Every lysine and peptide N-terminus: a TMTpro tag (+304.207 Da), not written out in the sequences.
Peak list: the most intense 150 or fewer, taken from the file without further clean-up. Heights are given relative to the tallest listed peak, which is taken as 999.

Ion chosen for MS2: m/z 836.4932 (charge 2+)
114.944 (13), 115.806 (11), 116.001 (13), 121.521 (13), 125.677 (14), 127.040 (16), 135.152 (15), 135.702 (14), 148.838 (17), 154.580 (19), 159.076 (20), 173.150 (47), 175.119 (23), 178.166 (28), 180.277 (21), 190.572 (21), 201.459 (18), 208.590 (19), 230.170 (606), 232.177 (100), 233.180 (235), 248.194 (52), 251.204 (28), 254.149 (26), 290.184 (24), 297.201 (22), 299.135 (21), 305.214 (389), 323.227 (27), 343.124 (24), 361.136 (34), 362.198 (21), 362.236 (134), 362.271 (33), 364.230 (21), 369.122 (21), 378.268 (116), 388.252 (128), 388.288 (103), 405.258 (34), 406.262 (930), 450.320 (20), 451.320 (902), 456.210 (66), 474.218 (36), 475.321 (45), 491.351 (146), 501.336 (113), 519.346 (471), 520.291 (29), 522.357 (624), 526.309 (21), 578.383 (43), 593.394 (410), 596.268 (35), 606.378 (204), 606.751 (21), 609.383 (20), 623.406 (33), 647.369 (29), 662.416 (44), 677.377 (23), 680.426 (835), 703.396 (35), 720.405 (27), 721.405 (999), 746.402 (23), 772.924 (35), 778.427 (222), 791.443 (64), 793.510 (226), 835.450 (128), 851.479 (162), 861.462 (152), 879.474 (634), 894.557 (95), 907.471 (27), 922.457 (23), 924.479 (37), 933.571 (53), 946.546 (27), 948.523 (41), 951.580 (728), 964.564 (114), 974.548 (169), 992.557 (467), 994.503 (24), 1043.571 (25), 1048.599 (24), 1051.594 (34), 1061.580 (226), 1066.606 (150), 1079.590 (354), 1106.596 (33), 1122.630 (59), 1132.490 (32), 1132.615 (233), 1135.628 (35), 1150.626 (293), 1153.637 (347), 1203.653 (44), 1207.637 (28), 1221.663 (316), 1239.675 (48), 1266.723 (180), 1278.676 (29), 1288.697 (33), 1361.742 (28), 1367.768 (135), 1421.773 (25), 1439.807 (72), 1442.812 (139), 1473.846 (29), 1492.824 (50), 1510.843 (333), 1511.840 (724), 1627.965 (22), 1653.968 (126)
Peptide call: TISDGTISAAK
Estimated probability: 99%
Mods: only the fixed ones
Precursor error: +1.1 ppm
Intensity explained: 72%
Bonds covered: 10 of 10
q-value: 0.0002
Measured neutral mass: 1670.972 Da
Order taken from the database: none
Fragment ions: 451.320 = y1; 522.357 = y2; 593.394 = y3; 680.426 = y4; 793.510 = y5; 894.557 = y6; 951.580 = y7; 1066.606 = y8; 1153.637 = y9; 1266.723 = y10; 406.262 = b1; 519.346 = b2; 606.378 = b3; 721.405 = b4; 778.427 = b5; 879.474 = b6; 992.557 = b7; 1079.590 = b8; 1150.626 = b9; 1221.663 = b10; 662.416 = y4-H2O; 388.252 = y5-H2O²⁺; 933.571 = y7-H2O; 1048.599 = y8-H2O; 1135.628 = y9-H2O; 501.336 = b2-H2O; 703.396 = b4-H2O; 861.462 = b6-H2O; 974.548 = b7-H2O; 1061.580 = b8-H2O; 1132.615 = b9-H2O; 1203.653 = b10-H2O; 378.268 = a1; 491.351 = a2; 578.383 = a3; 851.479 = a6; 964.564 = a7; 1051.594 = a8; 1122.630 = a9; 159.076 = int(GT); 361.136 = int(SDGT); 305.214 = whole tag; 135.152 = reporter ion

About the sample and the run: Taxon: Mus musculus. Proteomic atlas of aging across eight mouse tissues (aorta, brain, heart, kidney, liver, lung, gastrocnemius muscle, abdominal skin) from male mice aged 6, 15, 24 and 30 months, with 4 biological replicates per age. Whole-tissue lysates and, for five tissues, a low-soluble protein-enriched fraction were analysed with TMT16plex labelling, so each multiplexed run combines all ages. Experimental condition: strain: C57BL/6J; genotype: wild type; mixed in run: ages 6, 15, 24 and 30 months. Protease: trypsin. Instrument | Orbitrap Fusion Lumos.